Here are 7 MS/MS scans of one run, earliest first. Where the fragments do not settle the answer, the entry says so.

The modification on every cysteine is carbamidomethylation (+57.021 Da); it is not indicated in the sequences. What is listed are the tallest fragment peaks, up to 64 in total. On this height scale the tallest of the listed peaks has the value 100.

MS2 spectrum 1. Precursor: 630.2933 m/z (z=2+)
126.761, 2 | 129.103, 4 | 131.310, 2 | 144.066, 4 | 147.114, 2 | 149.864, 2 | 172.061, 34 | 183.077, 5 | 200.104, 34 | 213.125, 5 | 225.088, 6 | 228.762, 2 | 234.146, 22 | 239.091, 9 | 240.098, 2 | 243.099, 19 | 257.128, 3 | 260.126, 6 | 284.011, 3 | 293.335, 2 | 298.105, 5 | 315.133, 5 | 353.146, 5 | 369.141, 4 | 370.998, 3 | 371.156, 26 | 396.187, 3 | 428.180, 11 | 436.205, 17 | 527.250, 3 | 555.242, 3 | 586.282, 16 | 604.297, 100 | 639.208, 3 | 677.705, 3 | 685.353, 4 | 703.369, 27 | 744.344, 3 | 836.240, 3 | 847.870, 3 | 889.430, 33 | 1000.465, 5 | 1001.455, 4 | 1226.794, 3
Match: (+42.01)-EAQGEVPASDSK 99%
Fragment matches:
604.30 → y6
200.10 → internal AQ
172.06 → b1
889.43 → y9
703.37 → y7
371.16 → b3
234.15 → y2
243.10 → b2
436.21 → y4
586.28 → y6-H2O
428.18 → b4
225.09 → b2-H2O
353.15 → b3-H2O
1000.47 → y10-NH3
315.13 → internal QGE
129.10 → y1-H2O
685.35 → y7-H2O
144.07 → a1
257.13 → internal AQG
147.11 → y1

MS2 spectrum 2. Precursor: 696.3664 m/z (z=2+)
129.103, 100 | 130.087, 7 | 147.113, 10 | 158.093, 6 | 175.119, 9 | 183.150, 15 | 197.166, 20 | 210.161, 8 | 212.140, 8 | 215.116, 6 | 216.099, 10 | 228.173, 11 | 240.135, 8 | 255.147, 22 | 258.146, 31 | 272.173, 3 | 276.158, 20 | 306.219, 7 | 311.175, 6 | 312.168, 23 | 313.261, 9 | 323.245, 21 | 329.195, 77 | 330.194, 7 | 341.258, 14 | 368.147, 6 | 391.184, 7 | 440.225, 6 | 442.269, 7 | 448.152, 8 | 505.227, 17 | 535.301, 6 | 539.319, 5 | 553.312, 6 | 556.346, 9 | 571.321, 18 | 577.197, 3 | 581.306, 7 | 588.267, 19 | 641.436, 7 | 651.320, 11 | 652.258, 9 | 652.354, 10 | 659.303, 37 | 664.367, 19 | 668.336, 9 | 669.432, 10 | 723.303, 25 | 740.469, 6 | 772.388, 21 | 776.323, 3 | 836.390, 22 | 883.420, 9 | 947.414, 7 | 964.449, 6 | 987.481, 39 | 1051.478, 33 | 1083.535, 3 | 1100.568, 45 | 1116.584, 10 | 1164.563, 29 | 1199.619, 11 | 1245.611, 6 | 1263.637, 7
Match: KVISQIAM(+15.99)NDEK 99%
Fragment matches:
129.10 → y1-H2O
1100.57 → y10-CH4SO
987.48 → y9-CH4SO
659.30 → y6-CH4SO
1051.48 → y9
258.15 → y2-H2O
1164.56 → y10
723.30 → y6
836.39 → y7
323.25 → b3-H2O
772.39 → y7-CH4SO
276.16 → y2
588.27 → y5-CH4SO
664.37 → precursor-CH4SO^2+
505.23 → y4
341.26 → b3
228.17 → b2
1116.58 → b10
147.11 → y1
669.43 → b6
556.35 → b5
313.26 → a3
652.26 → y5
210.16 → b2-H2O
448.15 → internal AM(+15.99)ND
130.09 → y1-NH3
641.44 → a6
442.27 → internal ISQI
947.41 → y8-NH3
391.18 → y3
1263.64 → y11
740.47 → b7
964.45 → y8
1245.61 → b11
539.32 → b5-NH3

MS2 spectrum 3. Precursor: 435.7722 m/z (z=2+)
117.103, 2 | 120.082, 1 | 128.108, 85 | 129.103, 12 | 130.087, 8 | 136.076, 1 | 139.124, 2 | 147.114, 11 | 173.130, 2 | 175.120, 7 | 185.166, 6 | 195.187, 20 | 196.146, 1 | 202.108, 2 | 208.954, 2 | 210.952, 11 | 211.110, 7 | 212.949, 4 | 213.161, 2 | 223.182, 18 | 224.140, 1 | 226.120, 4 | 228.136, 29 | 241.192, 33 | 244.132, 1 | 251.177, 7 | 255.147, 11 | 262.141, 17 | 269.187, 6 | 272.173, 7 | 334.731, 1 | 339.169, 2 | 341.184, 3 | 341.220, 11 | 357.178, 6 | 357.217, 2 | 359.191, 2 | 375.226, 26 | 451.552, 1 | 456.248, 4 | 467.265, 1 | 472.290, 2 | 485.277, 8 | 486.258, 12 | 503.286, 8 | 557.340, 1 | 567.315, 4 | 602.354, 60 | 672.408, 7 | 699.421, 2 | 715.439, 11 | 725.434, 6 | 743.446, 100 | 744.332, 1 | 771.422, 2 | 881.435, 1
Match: (+42.01)-LIVQLDK 99%
Fragment matches:
128.11 → a1
602.35 → y5
241.19 → a2
228.14 → internal VQ
375.23 → y3
262.14 → y2
129.10 → y1-H2O
486.26 → y4-NH3
715.44 → y6
147.11 → y1
341.22 → internal IVQ
485.28 → y4-H2O
130.09 → y1-NH3
503.29 → y4
251.18 → b2-H2O
357.18 → internal QLD
269.19 → b2
185.17 → internal IV-CO
456.25 → internal VQLD
357.22 → y3-H2O
213.16 → internal IV
244.13 → y2-H2O

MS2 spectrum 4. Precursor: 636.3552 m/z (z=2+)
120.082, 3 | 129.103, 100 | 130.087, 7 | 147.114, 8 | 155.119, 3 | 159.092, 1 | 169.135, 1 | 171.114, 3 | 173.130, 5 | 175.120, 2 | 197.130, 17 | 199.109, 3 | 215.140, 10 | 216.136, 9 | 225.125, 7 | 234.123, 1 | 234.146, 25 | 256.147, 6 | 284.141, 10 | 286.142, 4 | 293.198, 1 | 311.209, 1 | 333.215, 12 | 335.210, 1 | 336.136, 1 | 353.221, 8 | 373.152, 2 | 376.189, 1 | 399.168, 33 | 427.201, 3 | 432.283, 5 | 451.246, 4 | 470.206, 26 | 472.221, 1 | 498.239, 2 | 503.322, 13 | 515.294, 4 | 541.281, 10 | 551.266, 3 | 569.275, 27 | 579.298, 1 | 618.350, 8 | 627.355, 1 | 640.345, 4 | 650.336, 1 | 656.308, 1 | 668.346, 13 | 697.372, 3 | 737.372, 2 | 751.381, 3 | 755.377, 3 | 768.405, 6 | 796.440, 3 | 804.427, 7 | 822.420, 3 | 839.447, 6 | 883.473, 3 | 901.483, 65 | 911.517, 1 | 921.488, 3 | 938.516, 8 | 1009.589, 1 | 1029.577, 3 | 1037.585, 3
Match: (+42.01)-SLKPWDAVVSK 99%
Fragment matches:
129.10 → y1-H2O
901.48 → y8
399.17 → internal PWD
569.28 → internal PWDAV
470.21 → internal PWDA
234.15 → y2
668.35 → internal PWDAVV
503.32 → y5
333.22 → y3
215.14 → a2
216.14 → y2-H2O
618.35 → y6
147.11 → y1
353.22 → b3-H2O
130.09 → y1-NH3
225.13 → b2-H2O
804.43 → y7
432.28 → y4
515.29 → y9^2+
451.25 → y8^2+
286.14 → internal DAV
883.47 → y8-H2O
1029.58 → y9
921.49 → b8-H2O
822.42 → b7-H2O
751.38 → b6-H2O
373.15 → internal WDA
159.09 → imm W
627.36 → precursor-H2O^2+
472.22 → internal WDAV

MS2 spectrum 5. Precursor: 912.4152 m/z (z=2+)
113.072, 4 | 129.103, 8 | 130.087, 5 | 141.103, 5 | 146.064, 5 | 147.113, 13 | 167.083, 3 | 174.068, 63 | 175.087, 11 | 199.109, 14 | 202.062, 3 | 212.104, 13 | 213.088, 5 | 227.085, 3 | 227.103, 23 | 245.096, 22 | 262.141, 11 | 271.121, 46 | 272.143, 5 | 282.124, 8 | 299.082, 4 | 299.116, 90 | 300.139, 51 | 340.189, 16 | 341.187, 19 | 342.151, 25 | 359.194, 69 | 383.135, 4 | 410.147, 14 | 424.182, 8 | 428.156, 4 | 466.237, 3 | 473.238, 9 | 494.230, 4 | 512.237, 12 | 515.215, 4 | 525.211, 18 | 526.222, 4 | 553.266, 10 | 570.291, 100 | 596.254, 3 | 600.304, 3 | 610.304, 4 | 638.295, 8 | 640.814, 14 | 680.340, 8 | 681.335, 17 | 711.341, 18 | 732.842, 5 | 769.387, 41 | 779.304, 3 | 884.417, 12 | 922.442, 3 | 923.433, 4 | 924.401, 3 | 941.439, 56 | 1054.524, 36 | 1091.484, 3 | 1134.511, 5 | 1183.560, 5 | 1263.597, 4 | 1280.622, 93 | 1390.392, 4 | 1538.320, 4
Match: (+42.01)-MAPW(+15.99)PELGDAQPNPDK 85%; else (+42.01)-M(+15.99)APWPELGDAQPNPDK 5%
The doubt is over which residue is modified.
Fragment matches (first sequence):
570.29 → y5
1280.62 → y12
359.19 → y3
941.44 → y9
300.14 → internal PW(+15.99)
769.39 → y7
1054.52 → y10
342.15 → b3
227.10 → internal PE
245.10 → b2
341.19 → y3-H2O
340.19 → internal PEL
640.81 → y12^2+
199.11 → internal PE-CO
212.10 → internal PN
147.11 → y1
512.24 → internal PELGD
884.42 → y8
262.14 → y2
553.27 → y5-NH3
473.24 → y4
424.18 → internal PNPD
680.34 → y6-H2O
129.10 → y1-H2O
213.09 → internal PD
732.84 → y13-H2O^2+
272.14 → internal PW(+15.99)-CO
130.09 → y1-NH3
146.06 → a1
1183.56 → y11
923.43 → y9-H2O
1263.60 → y12-NH3
227.09 → b2-H2O

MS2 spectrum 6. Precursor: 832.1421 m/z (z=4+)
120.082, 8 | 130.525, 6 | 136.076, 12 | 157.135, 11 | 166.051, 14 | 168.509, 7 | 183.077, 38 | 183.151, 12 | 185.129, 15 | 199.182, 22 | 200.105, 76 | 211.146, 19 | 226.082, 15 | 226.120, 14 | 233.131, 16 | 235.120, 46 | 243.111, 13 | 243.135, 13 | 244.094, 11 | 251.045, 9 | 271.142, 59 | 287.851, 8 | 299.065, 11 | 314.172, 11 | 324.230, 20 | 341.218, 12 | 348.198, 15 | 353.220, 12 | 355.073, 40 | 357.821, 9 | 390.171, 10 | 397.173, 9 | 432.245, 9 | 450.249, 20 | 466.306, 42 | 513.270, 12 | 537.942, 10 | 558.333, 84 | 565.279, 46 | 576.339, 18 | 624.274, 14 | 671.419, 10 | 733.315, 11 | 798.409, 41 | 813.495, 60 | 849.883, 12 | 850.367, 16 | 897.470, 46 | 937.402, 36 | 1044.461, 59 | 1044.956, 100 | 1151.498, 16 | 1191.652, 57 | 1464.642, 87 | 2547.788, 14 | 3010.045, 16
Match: AQALEIGDVVAGNPYEPHPSEVDQEDDQFR 90%
Fragment matches:
1044.96 → y17^2+ M+1
1464.64 → y12
200.11 → b2
1044.46 → y17^2+
271.14 → b3
565.28 → y4
897.47 → b9
798.41 → b8
183.08 → b2-NH3
937.40 → y7
450.25 → y3
1151.50 → y9
243.11 → internal AGN
849.88 → y14^2+
136.08 → imm Y
513.27 → b5
314.17 → internal ALE
390.17 → internal PYE
120.08 → imm F

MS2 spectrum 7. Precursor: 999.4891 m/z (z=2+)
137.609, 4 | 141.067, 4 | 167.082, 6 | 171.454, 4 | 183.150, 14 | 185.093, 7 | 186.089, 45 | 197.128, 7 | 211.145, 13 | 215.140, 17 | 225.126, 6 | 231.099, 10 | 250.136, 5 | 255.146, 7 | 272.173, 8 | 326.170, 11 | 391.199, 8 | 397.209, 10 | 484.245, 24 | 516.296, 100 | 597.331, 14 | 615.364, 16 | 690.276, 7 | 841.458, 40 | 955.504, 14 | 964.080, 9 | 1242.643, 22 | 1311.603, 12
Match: AN(+0.98)IPIMDTGENPEVPFPR 80%; else ANIPIMDTGEN(+0.98)PEVPFPR 10%
The doubt is over which residue is modified.
Fragment matches (first sequence):
516.30 → y4
841.46 → y7
615.36 → y5
183.15 → internal IP-CO
955.50 → y8
211.15 → internal IP
326.17 → internal N(+0.98)IP
397.21 → b4
272.17 → y2
255.15 → y2-NH3
197.13 → internal VP

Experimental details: The biological source of the sample is Homo sapiens. For digestion, trypsin was used. Which fragmentation method? HCD.